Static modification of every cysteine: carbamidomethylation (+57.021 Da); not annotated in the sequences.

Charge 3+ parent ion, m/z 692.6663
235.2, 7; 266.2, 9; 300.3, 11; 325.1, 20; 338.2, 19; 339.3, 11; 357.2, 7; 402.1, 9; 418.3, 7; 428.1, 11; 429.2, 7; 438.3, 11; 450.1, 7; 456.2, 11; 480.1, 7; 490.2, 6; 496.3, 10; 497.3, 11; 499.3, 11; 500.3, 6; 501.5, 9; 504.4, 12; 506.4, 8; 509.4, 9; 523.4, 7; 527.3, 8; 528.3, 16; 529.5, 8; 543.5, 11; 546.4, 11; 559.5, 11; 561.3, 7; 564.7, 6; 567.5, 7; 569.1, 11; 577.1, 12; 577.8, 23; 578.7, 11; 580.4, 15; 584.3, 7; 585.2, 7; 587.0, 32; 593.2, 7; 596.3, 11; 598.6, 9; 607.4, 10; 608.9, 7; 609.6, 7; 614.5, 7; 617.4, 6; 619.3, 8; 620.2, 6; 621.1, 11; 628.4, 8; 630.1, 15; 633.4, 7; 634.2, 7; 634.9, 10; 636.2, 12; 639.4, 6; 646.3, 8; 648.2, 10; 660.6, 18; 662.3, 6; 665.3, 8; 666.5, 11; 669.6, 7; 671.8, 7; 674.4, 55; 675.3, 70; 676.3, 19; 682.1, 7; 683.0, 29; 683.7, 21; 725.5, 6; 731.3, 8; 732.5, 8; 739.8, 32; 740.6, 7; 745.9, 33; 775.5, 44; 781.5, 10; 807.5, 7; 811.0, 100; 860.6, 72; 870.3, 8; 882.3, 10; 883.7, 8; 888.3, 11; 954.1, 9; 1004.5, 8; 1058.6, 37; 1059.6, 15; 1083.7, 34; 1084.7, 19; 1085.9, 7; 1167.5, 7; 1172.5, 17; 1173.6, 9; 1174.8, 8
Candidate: LGSVVAAFDNEPTHANDYR (prob. 99%)
Modified residues: none; Formula: C90H134N26O31; Calculated mass: 2074.9708 Da; Intensity explained: 25%; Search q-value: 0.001; Source protein: Haloacid dehalogenase-like hydrolase (MXAN_2665, Q1D8Y9); Position in protein: 194-212; Neutral mass: 2074.977 Da
Ion assignments: y2 (338.2), b5-H2O (438.3), b5 (456.2), b6-H2O (509.4), b6 (527.3), y4 (567.5), b7 (598.6), y16+++ (607.4), y10++ (608.9), y11++ (666.5), y12++ (739.8), y6 or y13++ (775.5), y14++ (811.0), b9 or y15++ (860.6), b17++ (870.3)

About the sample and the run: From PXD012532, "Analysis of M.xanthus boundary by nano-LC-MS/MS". Material from Myxococcus xanthus DK 1622 was analysed. Colony cells at interaction zone scraped from CTT agar, sonicated in PBS, reduced/alkylated, filter desalted, trypsin in-solution digest, ZipTip C18; nano-LC C18 (Reprosil) 120 min gradient, LTQ Orbitrap Velos Pro, DDA top10 CID. Recorded for this sample: strain: DK1622; material: colony cells from interaction zone; medium: CTT agar (1.5%); pairing: wild type with wild type (non-boundary); genotype: wild type. The enzyme used for digestion was trypsin. MS instrument: LTQ Orbitrap Velos | fragmentation: CID. Fragments were measured at unit resolution, so match them within 0.5 m/z.